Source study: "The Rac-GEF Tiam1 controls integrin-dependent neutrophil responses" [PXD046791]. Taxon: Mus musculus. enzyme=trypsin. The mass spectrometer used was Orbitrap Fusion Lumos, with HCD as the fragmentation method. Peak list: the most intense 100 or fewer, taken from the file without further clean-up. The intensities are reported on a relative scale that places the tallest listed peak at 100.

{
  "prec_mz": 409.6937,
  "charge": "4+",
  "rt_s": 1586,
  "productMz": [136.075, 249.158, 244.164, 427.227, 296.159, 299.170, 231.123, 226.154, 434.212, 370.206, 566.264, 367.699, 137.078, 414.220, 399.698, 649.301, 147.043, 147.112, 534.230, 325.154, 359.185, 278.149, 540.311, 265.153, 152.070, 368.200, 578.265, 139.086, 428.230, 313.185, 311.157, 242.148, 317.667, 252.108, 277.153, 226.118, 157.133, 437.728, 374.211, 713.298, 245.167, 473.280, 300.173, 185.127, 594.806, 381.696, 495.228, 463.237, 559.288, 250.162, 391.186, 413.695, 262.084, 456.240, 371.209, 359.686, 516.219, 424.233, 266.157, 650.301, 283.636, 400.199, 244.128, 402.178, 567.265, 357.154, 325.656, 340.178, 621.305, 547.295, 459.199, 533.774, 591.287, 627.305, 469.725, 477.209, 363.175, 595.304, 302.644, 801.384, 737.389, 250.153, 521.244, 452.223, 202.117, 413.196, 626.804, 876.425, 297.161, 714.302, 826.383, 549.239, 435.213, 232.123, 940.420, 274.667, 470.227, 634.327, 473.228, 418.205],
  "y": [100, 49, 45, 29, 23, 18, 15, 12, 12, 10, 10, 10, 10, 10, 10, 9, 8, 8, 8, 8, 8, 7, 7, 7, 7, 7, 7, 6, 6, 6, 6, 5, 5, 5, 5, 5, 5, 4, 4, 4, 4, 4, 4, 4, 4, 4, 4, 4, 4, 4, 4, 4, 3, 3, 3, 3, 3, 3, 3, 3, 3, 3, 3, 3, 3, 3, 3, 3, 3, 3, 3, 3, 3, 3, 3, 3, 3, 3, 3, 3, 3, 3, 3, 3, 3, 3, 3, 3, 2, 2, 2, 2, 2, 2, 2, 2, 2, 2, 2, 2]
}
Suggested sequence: unknown